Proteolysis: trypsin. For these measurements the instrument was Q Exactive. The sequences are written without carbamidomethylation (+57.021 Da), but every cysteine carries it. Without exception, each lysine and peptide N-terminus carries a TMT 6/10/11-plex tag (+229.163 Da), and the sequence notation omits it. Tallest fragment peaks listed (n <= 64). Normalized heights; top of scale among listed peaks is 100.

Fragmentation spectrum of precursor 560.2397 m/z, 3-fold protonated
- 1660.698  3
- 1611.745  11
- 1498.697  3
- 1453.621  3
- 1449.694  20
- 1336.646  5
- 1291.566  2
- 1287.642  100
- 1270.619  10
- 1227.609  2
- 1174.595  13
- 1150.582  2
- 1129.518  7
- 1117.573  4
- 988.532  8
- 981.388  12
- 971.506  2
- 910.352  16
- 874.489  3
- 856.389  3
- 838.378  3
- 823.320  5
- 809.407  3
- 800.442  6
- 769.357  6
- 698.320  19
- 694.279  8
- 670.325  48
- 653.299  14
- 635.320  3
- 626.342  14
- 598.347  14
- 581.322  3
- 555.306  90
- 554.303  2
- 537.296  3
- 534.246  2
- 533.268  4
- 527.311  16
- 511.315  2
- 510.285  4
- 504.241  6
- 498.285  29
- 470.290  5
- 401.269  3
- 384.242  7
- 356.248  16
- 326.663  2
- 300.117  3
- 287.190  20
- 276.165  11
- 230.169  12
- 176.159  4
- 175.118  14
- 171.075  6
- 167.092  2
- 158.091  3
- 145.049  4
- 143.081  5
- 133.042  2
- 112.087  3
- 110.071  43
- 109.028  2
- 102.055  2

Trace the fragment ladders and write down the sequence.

A precursor at m/z 560.2397 with charge 3+ means a neutral mass of 1677.697 Da.

Take water plus a proton (19.018) as the start and read the y series from the C-terminus:
y1 175.118: +156.100 = R
y2 276.165: +101.047 = T
y4 534.246: +258.081 = possibly E + E
y5 694.279: +160.033 = C(+57.02)
y6 823.320: +129.041 = E
y7 910.352: +87.032 = S
y8 981.388: +71.036 = A
Subtract the last y ion from the whole peptide (MH+): 697.32 = a gap of unknown composition

b series read N-terminus first; origin at a proton (1.007):
b2 504.241: +503.234 = a gap that could be C(+57.02) + N, after taking off the terminal +229.16
b4 698.320: +194.079 = a gap that could be G + H
b5 769.357: +71.037 = A
b6 856.389: +87.032 = S

These steps get as far as [503.234][194.079]ASEC[258.081]TR, leaving the gaps open.

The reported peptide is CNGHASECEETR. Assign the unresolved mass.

503.234 Da is [+229.1629]-C[+57.0215]N, whose residues add up to 503.237.
194.079 Da is GH, whose residues add up to 194.080.
258.081 Da is EE, whose residues add up to 258.085.
Calculated mass 1677.704 Da; observed 1677.697 Da.

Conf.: very high, 99%
Peak identities: 102.055 [immonium E] | 110.071 [immonium H] | 112.087 [immonium R-NH3] | 133.042 [immonium C(cam)] | 158.091 [y1-NH3] | 175.118 [y1] | 230.169 [whole tag] | 276.165 [y2] | 504.241 [b2] | 533.268 [a3] | 534.246 [y4] | 670.325 [a4] | 694.279 [y5] | 698.320 [b4] | 769.357 [b5] | 823.320 [y6] | 838.378 [b6-H2O] | 856.389 [b6] | 910.352 [y7] | 981.388 [y8]